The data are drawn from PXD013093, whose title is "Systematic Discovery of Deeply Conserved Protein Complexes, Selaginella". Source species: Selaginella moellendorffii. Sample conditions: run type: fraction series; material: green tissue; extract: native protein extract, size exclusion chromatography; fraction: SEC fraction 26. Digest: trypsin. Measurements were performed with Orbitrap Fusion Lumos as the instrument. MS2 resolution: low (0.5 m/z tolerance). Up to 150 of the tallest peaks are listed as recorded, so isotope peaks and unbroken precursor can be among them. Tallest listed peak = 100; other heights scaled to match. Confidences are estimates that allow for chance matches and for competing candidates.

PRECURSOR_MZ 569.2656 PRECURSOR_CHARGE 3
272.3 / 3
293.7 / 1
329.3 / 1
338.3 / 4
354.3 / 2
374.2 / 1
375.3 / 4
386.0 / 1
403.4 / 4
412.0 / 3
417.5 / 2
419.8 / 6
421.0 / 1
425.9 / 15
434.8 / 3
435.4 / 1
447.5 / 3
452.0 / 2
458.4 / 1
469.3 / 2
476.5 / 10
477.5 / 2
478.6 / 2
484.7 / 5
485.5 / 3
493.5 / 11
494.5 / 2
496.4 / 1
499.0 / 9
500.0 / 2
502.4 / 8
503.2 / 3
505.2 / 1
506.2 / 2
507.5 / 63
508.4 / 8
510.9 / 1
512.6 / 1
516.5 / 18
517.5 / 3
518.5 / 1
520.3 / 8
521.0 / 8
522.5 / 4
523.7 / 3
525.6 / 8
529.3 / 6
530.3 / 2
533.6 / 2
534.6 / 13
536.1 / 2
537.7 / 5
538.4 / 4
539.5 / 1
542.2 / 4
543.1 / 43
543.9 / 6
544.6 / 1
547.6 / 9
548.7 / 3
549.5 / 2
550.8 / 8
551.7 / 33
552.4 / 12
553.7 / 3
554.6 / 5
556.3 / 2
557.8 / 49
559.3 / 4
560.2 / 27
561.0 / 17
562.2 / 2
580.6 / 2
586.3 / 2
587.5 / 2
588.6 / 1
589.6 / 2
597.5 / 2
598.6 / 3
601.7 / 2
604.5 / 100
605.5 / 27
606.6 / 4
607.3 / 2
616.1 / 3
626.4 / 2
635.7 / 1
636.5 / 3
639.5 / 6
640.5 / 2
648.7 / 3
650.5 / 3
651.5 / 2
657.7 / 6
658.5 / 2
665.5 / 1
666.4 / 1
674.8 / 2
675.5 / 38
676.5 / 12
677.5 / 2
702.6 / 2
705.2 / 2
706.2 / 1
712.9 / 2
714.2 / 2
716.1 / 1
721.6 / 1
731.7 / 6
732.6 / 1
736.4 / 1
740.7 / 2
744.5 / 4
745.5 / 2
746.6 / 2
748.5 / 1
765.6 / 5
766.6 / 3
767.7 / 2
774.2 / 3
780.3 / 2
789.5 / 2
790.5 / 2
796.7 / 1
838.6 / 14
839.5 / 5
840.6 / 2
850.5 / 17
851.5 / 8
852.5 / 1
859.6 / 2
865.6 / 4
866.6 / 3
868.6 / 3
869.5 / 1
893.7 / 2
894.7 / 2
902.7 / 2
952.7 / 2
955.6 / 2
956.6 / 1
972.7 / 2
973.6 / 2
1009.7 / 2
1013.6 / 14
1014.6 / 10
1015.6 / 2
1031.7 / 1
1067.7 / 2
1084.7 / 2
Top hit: EDFHQPNYAGATIDK - confident, 99%
PTMs: none; Calculated mass: 1704.7744 Da; Precursor mass error: +0.4 ppm; Share of listed intensity explained: 53%; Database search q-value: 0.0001; Organism: Selaginella moellendorffii; Precursor neutral mass: 1704.775 Da; Residues whose order the peaks leave open: E1-D2, F3-H4, P6-N7, I13-K15
Peak assignments: 375.3 [y3 +IDK], 476.5 [y4 +T], 547.6 [y5 +A], 604.5 [y6 +G], 675.5 [y7 +A], 338.3 [y7²⁺], 838.6 [y8 +Y], 419.8 [y8²⁺], 525.6 [y10²⁺ +PN], 731.7 [y13²⁺ +FHQ], 529.3 [b4], 868.6 [b7 +QPN], 551.7 [b9²⁺ +YA], 850.5 [b7-H2O], 425.9 [b7-H2O²⁺], 1013.6 [b8-H2O], 507.5 [b8-H2O²⁺], 543.1 [b9-H2O²⁺], 516.5 [b8²⁺ or y10-H2O²⁺], 477.5 [y4 13C], 530.3 [b4 13C], 548.7 [y5 13C], 605.5 [y6 13C], 676.5 [y7 13C], 839.5 [y8 13C], 851.5 [b7-H2O 13C], 869.5 [b7 13C], 1014.6 [b8-H2O 13C]